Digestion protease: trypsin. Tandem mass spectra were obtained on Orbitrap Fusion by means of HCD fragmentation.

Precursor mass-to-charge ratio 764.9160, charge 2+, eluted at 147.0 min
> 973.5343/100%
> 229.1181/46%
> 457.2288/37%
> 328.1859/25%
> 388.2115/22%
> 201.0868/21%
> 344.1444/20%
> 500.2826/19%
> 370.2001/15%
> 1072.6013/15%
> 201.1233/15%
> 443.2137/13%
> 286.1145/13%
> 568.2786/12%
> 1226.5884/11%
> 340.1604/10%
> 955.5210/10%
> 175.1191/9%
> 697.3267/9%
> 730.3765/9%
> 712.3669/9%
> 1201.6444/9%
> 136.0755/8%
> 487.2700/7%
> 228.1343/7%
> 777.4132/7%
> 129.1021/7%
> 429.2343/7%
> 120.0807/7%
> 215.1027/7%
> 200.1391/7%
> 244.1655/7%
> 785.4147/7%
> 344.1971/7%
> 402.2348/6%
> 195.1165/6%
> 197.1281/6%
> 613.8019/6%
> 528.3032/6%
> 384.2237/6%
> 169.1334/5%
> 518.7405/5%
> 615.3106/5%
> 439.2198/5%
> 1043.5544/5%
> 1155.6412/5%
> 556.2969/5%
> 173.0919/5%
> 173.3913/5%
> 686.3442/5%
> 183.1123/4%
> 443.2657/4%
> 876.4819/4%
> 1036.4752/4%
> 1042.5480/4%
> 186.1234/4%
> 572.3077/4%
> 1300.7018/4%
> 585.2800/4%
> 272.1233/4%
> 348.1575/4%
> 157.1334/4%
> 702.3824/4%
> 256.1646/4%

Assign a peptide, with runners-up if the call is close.
IDVEVPVFVEGTPK (confidence 0.99)

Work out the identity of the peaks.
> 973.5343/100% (y9)
> 229.1181/46% (b2)
> 457.2288/37% (b4)
> 328.1859/25% (b3)
> 388.2115/22% (unknown)
> 201.0868/21% (unknown)
> 344.1444/20% (int DVE)
> 500.2826/19% (unknown)
> 370.2001/15% (unknown)
> 1072.6013/15% (y10)
> 201.1233/15% (a2)
> 443.2137/13% (int DVEV)
> 286.1145/13% (unknown)
> 568.2786/12% (unknown)
> 1226.5884/11% (unknown)
> 340.1604/10% (unknown)
> 955.5210/10% (y9-H2O)
> 175.1191/9% (unknown)
> 697.3267/9% (unknown)
> 730.3765/9% (unknown)
> 712.3669/9% (unknown)
> 1201.6444/9% (y11)
> 136.0755/8% (unknown)
> 487.2700/7% (y9^2+)
> 228.1343/7% (unknown)
> 777.4132/7% (y7)
> 129.1021/7% (y1-H2O)
> 429.2343/7% (a4)
> 120.0807/7% (imm(F))
> 215.1027/7% (int DV)
> 200.1391/7% (unknown)
> 244.1655/7% (y2)
> 785.4147/7% (unknown)
> 344.1971/7% (int PVF)
> 402.2348/6% (y4)
> 195.1165/6% (unknown)
> 197.1281/6% (int VP)
> 613.8019/6% (unknown)
> 528.3032/6% (a5)
> 384.2237/6% (y4-H2O)
> 169.1334/5% (int VP-CO)
> 518.7405/5% (unknown)
> 615.3106/5% (unknown)
> 439.2198/5% (b4-H2O)
> 1043.5544/5% (unknown)
> 1155.6412/5% (unknown)
> 556.2969/5% (b5)
> 173.0919/5% (unknown)
> 173.3913/5% (unknown)
> 686.3442/5% (unknown)
> 183.1123/4% (unknown)
> 443.2657/4% (int VPVF)
> 876.4819/4% (y8)
> 1036.4752/4% (unknown)
> 1042.5480/4% (unknown)
> 186.1234/4% (unknown)
> 572.3077/4% (int PVFVE)
> 1300.7018/4% (y12)
> 585.2800/4% (unknown)
> 272.1233/4% (unknown)
> 348.1575/4% (unknown)
> 157.1334/4% (unknown)
> 702.3824/4% (unknown)
> 256.1646/4% (unknown)